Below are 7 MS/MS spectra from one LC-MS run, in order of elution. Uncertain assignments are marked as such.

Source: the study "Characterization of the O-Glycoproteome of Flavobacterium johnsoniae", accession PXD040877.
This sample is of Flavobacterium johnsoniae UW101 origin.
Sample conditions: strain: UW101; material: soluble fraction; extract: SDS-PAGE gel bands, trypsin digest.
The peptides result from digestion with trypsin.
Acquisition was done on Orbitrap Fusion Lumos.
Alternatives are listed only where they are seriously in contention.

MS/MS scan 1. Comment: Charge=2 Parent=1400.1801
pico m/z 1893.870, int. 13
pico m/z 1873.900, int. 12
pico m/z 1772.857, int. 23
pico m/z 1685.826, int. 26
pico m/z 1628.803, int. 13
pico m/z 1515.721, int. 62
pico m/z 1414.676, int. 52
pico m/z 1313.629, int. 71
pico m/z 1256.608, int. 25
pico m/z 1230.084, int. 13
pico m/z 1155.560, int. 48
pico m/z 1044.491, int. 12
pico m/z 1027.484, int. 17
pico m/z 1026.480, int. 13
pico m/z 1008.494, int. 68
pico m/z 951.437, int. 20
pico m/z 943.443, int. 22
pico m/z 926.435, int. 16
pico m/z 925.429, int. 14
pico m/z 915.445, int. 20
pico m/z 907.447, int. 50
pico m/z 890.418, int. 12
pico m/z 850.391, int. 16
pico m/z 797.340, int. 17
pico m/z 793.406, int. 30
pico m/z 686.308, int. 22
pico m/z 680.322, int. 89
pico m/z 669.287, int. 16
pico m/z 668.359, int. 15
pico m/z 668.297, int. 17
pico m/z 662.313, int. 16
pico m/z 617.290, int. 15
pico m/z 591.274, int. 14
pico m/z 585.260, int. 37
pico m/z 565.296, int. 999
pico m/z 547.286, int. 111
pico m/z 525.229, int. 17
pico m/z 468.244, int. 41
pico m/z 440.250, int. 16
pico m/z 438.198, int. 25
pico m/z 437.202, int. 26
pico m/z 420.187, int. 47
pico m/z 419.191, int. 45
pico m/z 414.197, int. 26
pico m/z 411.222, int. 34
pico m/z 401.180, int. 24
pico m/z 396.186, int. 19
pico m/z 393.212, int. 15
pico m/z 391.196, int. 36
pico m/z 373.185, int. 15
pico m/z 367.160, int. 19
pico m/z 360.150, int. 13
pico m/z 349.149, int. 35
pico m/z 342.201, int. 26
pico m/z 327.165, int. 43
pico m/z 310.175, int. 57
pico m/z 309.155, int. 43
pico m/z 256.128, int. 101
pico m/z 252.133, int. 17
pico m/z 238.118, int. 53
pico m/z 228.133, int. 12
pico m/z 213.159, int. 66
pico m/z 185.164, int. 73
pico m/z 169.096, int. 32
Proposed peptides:
- IVEPASASGNTSGLTTGTFTNLDPGTYK | 0.99
Source protein: SprB (sprB, A1E5U5)
Taxon: Flavobacterium johnsoniae
Ion assignments: [(565.296, "y5"), (547.286, "y5-18"), (256.128, "int. PAS"), (680.322, "y6"), (185.164, "a2"), (1313.629, "y12"), (1008.494, "y9"), (213.159, "b2"), (1515.721, "y14"), (310.175, "y2"), (238.118, "int. PAS-18"), (1414.676, "y13"), (907.447, "y8"), (1155.560, "y10"), (419.191, "int. PGTY"), (327.165, "int. PASA"), (468.244, "y4"), (411.222, "y3"), (169.096, "int. PA"), (793.406, "y7"), (414.197, "int. PASAS"), (1685.826, "y16"), (342.201, "b3"), (1256.608, "y11"), (1772.857, "y17"), (662.313, "y6-18"), (668.359, "b7"), (393.212, "y3-18"), (1628.803, "y15"), (360.150, "int. SGNT"), (1873.900, "y18"), (228.133, "int. NL"), (890.418, "y8-17")]

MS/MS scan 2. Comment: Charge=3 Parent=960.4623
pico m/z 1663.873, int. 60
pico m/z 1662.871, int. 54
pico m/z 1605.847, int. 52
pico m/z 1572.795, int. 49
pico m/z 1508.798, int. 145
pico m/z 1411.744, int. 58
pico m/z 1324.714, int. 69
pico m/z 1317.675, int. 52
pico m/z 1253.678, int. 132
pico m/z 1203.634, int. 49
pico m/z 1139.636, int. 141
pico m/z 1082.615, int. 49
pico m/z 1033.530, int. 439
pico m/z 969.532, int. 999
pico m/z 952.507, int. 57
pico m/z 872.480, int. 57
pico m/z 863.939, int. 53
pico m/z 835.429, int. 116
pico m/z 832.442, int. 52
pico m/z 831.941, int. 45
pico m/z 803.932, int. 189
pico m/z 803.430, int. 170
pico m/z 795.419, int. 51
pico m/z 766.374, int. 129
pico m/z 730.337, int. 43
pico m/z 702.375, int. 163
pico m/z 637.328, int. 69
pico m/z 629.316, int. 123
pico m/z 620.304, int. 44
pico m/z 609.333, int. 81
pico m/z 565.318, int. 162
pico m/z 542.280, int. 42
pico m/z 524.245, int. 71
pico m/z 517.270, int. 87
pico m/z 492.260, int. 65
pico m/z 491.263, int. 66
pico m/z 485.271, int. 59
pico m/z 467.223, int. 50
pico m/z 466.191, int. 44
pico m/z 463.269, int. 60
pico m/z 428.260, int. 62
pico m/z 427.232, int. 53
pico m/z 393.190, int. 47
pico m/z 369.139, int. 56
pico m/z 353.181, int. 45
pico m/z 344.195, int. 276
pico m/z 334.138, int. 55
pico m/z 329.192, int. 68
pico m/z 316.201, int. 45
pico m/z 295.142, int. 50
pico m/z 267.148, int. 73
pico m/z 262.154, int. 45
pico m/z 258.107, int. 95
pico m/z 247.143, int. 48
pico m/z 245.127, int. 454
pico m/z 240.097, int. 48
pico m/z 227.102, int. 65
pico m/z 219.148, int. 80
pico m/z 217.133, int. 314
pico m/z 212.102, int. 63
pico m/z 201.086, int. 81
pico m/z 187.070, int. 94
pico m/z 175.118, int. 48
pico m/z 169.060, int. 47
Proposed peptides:
- EGAEPFVFFEGPPSANGLPGIHHVM[Oxidation]AR | 0.99
Source protein: Isoleucine--tRNA ligase (ileS, A5FM29)
Taxon: Flavobacterium johnsoniae
Ion assignments: [(969.532, "y9-64"), (1033.530, "y9"), (344.195, "int. PFV"), (803.932, "y16-64^2+i"), (803.430, "y16-64^2"), (702.375, "y6-64"), (565.318, "y5-64"), (1508.798, "y15-64"), (1139.636, "y11-64"), (1253.678, "y12-64"), (766.374, "y6"), (629.316, "y5"), (835.429, "y16^2"), (258.107, "b3"), (187.070, "b2"), (517.270, "y9^2"), (524.245, "int. PPSANG"), (1324.714, "y13-64"), (329.192, "y3-64"), (491.263, "int. PFVF"), (492.260, "y4"), (428.260, "y4-64"), (1663.873, "y17-64+i"), (485.271, "y9-64^2"), (1411.744, "y14-64"), (872.480, "y8-64"), (369.139, "b4-18"), (334.138, "int. FEG"), (1662.871, "y17-64"), (863.939, "y17^2"), (832.442, "y17-64^2+i"), (1605.847, "y16-64"), (1317.675, "y12"), (467.223, "int. PPSAN"), (1572.795, "y15"), (1082.615, "y10-64"), (1203.634, "y11"), (175.118, "y1"), (240.097, "b3-18"), (169.060, "b2-18"), (393.190, "y3"), (353.181, "int. PPSA"), (831.941, "y17-64^2"), (466.191, "b5-18"), (730.337, "b7"), (542.280, "int. PGIHH")]

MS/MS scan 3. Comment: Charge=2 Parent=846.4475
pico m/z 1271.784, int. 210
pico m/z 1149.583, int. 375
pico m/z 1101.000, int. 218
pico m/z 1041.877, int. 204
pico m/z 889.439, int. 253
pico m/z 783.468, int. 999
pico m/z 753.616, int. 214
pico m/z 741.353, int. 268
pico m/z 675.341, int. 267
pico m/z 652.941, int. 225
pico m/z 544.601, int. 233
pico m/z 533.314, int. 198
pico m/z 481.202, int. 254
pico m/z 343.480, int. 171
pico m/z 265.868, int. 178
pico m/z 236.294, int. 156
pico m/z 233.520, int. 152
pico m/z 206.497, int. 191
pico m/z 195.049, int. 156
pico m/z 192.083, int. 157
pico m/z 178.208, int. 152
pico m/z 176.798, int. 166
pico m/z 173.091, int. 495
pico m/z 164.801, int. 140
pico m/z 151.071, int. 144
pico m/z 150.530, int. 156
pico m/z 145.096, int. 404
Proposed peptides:
- TALGTVFLDVHEYVK | 0.90
Source protein: NAD-dependent epimerase/dehydratase (Fjoh_0551, A5FMI2)
Taxon: Flavobacterium johnsoniae
Ion assignments: [(173.091, "b2"), (145.096, "a2"), (1149.583, "y9"), (675.341, "y5"), (481.202, "int. DVHE"), (889.439, "y7")]

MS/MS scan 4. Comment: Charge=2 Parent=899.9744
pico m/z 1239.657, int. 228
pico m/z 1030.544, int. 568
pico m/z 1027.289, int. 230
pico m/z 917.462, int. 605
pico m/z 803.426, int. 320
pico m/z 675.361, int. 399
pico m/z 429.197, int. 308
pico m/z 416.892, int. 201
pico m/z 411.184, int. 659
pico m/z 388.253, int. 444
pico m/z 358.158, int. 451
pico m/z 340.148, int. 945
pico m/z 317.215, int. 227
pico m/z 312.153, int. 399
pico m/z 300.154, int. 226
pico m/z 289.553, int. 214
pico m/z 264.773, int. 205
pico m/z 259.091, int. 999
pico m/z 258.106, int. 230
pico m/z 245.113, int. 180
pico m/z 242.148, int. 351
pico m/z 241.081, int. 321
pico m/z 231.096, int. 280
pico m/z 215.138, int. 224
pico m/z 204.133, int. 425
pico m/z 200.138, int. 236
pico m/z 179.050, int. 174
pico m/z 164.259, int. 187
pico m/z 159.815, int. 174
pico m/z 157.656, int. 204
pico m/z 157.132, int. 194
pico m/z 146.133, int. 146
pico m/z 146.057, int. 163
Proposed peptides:
- EEVALQVINGATGEALGK | 0.99
Source protein: PgPepO oligopeptidase peptidase family M13 (Fjoh_0959, A5FLC8)
Taxon: Flavobacterium johnsoniae
Ion assignments: [(259.091, "b2"), (340.148, "b3-18"), (411.184, "b4-18"), (917.462, "y10"), (1030.544, "y11"), (358.158, "b3"), (388.253, "y4"), (204.133, "y2"), (675.361, "y7"), (242.148, "int. LQ"), (241.081, "b2-18"), (803.426, "y9"), (429.197, "b4"), (231.096, "a2"), (258.106, "int. GEA"), (1239.657, "y13-18"), (317.215, "y3"), (300.154, "int. EVA")]

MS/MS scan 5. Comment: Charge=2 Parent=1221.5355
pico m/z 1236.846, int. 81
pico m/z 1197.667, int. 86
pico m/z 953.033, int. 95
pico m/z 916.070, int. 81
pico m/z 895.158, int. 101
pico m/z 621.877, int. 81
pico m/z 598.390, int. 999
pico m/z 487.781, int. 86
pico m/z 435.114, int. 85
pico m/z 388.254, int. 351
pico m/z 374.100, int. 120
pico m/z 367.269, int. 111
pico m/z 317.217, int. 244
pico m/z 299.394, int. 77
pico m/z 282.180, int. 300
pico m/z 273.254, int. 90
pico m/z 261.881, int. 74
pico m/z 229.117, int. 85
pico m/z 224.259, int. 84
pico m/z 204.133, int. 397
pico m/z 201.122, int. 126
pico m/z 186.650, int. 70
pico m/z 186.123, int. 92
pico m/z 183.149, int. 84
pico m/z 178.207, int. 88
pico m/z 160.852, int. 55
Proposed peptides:
- DIEDM[Oxidation]DGDYNQGM[Oxidation]NTLPIAIGK | 0.60
Ion assignments: [(598.390, "y6"), (204.133, "y2"), (388.254, "y4"), (282.180, "int. PIA"), (317.217, "y3"), (201.122, "a2"), (186.123, "y2-18"), (435.114, "int. DM[Oxidation]DG"), (229.117, "b2")]

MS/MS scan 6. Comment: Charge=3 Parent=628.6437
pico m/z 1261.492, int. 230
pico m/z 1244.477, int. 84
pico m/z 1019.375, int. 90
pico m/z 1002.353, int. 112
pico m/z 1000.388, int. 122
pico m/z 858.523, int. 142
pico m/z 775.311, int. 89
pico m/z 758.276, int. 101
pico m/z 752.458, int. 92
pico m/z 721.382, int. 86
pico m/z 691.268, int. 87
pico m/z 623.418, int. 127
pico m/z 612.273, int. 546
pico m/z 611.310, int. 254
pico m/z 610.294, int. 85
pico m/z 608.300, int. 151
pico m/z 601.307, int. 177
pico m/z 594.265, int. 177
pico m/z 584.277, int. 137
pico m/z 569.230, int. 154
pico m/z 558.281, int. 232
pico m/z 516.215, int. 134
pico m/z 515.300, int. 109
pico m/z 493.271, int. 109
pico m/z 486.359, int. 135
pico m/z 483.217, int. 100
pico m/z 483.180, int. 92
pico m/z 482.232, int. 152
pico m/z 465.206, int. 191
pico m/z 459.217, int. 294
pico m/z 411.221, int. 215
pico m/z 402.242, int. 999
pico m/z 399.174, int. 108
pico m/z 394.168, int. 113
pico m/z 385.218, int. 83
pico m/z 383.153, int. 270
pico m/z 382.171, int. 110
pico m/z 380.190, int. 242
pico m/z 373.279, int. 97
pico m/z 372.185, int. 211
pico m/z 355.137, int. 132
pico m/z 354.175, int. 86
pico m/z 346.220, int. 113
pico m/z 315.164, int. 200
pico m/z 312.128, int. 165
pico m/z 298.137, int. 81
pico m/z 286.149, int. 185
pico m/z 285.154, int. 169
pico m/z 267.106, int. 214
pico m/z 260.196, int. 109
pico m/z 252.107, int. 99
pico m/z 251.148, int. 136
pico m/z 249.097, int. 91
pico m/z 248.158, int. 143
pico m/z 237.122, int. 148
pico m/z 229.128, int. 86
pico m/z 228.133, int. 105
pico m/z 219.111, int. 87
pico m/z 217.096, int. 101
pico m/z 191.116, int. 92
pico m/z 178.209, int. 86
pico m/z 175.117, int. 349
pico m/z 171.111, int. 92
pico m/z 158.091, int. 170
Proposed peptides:
- FNHNDFEDLEHLILK | 0.90
Source protein: 8-amino-7-oxononanoate synthase (Fjoh_0814, A5FLR6)
Taxon: Flavobacterium johnsoniae
Ion assignments: [(1261.492, "b10"), (486.359, "y4"), (623.418, "y5"), (1002.353, "b8-17"), (260.196, "y2"), (399.174, "b3"), (758.276, "b6-17"), (373.279, "y3"), (752.458, "y6"), (1019.375, "b8"), (775.311, "b6"), (691.268, "b11-17^2"), (1244.477, "b10-17")]

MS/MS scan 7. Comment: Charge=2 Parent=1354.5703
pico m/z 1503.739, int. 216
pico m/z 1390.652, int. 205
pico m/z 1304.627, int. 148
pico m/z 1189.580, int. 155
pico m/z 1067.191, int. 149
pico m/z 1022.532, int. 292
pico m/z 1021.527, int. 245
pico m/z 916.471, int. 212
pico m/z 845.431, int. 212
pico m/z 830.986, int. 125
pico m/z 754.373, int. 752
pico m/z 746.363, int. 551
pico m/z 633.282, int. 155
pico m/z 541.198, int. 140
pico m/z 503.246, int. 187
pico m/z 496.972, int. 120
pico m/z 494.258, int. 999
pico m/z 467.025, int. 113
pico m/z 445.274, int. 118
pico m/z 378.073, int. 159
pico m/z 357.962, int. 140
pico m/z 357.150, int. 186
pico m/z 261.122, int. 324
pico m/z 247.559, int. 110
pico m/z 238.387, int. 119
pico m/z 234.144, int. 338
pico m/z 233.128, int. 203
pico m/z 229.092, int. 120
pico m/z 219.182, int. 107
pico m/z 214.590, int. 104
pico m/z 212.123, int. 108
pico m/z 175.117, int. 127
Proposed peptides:
- SSMDM[Oxidation]FM[Oxidation]LDDLSNC[Carbamidomethyl]LAVIEEEAR | 0.35
- SSM[Oxidation]DMFM[Oxidation]LDDLSNC[Carbamidomethyl]LAVIEEEAR | 0.30
- SSM[Oxidation]DM[Oxidation]FMLDDLSNC[Carbamidomethyl]LAVIEEEAR | 0.20
Same sequence; the site is what is uncertain.
Source protein: Sensory/regulatory protein RpfC (Fjoh_3925, A5FCZ0)
Taxon: Flavobacterium johnsoniae
Ion assignments for the leading candidate: [(746.363, "y6"), (1503.739, "y13"), (916.471, "y8"), (845.431, "y7"), (1390.652, "y12"), (633.282, "y5"), (1189.580, "y10"), (175.117, "y1")]